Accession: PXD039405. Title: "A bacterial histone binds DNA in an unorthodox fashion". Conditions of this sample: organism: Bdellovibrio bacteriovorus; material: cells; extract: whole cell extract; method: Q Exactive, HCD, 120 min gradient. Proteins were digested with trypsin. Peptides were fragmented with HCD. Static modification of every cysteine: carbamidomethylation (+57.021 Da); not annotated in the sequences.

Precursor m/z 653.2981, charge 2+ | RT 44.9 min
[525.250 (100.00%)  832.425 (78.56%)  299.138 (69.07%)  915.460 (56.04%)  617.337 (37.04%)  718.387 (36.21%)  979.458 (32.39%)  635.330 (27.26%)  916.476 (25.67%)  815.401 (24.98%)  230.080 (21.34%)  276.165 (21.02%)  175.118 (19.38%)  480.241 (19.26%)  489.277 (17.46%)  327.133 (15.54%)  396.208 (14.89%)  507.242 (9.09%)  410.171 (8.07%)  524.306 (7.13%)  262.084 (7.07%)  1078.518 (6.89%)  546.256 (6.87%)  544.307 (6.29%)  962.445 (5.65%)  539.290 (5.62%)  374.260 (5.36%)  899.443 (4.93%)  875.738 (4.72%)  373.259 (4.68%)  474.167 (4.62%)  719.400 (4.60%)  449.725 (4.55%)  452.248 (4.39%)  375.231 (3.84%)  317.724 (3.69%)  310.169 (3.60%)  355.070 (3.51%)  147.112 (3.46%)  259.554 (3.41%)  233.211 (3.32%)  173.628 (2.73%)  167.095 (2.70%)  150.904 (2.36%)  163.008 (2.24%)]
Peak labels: 175.118 y1 +R; 276.165 y2 +T; 375.231 y3 +V; 489.277 y4 +N; 617.337 y5 +Q; 718.387 y6 +T; 832.425 y7 +N; 979.458 y8 +M[+15.9949]; 327.133 b2 +YY; 474.167 b3 +M[+15.9949]; 815.401 y7-NH3; 915.460 y8-CH4SO; 962.445 y8-NH3; 1078.518 y9-CH4SO; 410.171 b3-CH4SO; 299.138 a2; 262.084 int(M[+15.9949]N)
Possible sequences:
1. YYM[+15.9949]NTQNVTR, 99%
Mass error: -0.2 ppm
From protein: Outer membrane protein beta-barrel domain-containing protein (B9G79_09355, A0A1Z3N8J2)
Species: Bdellovibrio bacteriovorus
Neutral mass: 1304.582 Da
Residues whose order the peaks leave open: none